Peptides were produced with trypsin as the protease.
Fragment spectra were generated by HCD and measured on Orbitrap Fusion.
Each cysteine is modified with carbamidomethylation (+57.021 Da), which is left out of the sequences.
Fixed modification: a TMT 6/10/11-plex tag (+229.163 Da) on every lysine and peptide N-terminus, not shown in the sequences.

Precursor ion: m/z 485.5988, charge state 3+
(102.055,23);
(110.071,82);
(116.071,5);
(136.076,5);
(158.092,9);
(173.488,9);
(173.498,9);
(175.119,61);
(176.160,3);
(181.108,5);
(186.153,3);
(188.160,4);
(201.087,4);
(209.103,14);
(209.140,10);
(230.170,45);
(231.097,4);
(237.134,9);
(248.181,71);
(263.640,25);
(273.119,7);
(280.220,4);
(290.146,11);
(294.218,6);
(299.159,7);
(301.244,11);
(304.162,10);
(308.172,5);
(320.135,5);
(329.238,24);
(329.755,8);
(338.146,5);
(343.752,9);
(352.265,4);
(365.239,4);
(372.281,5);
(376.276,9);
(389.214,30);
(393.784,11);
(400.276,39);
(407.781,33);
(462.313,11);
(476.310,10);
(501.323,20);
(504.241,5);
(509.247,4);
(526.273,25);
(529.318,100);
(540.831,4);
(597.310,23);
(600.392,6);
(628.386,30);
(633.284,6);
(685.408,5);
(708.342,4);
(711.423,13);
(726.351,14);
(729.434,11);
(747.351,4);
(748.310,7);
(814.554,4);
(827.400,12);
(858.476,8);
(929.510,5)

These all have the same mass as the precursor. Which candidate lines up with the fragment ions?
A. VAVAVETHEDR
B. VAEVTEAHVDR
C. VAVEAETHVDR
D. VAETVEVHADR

B, that is, VAEVTEAHVDR. Matches among the b and y ions: 4 for A, 16 for B, 10 for C and 10 for D.

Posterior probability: 99%
Peaks accounted for: 175.119 (y1 +R) | 290.146 (y2 +D) | 389.214 (y3 +V) | 526.273 (y4 +H) | 263.640 (y4++) | 597.310 (y5 +A) | 299.159 (y5++) | 726.351 (y6 +E) | 827.400 (y7 +T) | 329.238 (b1 +V) | 400.276 (b2 +A) | 529.318 (b3 +E) | 628.386 (b4 +V) | 729.434 (b5 +T) | 858.476 (b6 +E) | 929.510 (b7 +A) | 158.092 (y1-NH3) | 273.119 (y2-NH3) | 509.247 (y4-NH3) | 708.342 (y6-H2O) | 711.423 (b5-H2O) | 301.244 (a1) | 372.281 (a2) | 501.323 (a3) | 600.392 (a4) | 181.108 (AH-CO internal) | 201.087 (AE internal) | 209.103 (AH internal) | 209.140 (HV-CO internal) | 231.097 (TE internal) | 237.134 (HV internal) | 308.172 (AHV internal) | 320.135 (EAH-H2O internal) | 338.146 (EAH internal) | 102.055 (imm E) | 110.071 (imm H) | 230.170 (whole tag)